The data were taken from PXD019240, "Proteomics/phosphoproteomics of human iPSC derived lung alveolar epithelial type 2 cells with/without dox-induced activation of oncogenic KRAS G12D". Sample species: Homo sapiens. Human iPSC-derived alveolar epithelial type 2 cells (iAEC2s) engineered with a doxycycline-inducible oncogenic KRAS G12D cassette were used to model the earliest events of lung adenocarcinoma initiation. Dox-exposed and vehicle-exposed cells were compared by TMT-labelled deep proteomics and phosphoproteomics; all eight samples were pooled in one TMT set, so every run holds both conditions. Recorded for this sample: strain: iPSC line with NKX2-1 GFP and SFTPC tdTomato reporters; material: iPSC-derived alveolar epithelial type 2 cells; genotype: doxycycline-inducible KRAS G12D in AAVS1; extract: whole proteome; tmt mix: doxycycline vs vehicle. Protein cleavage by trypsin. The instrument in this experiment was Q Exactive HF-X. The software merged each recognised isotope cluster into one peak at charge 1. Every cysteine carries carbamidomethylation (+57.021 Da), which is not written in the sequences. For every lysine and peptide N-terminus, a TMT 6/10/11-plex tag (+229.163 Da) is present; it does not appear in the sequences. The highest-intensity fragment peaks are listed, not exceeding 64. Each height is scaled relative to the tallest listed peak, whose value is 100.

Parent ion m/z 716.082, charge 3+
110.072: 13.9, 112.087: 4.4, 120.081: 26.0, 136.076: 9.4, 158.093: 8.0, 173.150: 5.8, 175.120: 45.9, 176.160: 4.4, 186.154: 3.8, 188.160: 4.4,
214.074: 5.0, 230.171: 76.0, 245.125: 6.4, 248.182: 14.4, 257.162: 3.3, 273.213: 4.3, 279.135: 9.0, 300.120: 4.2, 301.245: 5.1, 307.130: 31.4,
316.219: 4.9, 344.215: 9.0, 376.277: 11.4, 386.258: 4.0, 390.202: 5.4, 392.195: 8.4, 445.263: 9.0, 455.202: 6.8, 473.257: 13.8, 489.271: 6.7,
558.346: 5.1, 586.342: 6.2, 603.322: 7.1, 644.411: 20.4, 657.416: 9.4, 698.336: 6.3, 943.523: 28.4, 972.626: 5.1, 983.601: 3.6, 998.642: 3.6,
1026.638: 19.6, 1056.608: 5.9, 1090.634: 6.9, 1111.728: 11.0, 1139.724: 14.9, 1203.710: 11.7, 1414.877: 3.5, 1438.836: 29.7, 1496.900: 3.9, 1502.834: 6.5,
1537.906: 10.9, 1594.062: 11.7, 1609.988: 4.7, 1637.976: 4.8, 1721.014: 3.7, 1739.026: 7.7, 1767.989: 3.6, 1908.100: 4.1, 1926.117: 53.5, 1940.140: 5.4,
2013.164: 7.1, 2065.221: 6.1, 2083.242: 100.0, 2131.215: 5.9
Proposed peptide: NELM[Oxidation]KLPSDVVTAVR
Certainty: very high, 99%
PTMs: oxidation on M4; Formula: C88[13C]8H166N22[15N]2O28S; Matched intensity: 45%; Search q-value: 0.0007; Source protein: Ornithine aminotransferase, mitochondrial (OAT, P04181); Protein positions: 358-372; Organism: Homo sapiens; Neutral mass: 2145.224 Da; Residues whose order the peaks leave open: M4-K5, P7-D9, V10-V14
Fragment matches: 175.120 y1 | 644.411 y6 | 943.523 y9 | 1056.608 y10 | 344.215 b1 | 473.257 b2 | 586.342 b3 | 1090.634 b5 | 1203.710 b6 | 1502.834 b9 | 158.093 y1-NH3 | 257.162 y2-NH3 | 1496.900 y12-CH4SO | 1609.988 y13-CH4SO | 1739.026 y14-CH4SO | 1026.638 b5-CH4SO | 1139.724 b6-CH4SO | 1438.836 b9-CH4SO | 1537.906 b10-CH4SO | 316.219 a1 | 445.263 a2 | 558.346 a3 | 300.120 internal PSD | 112.087 Imm-R-NH3 | 230.171 cleaved tag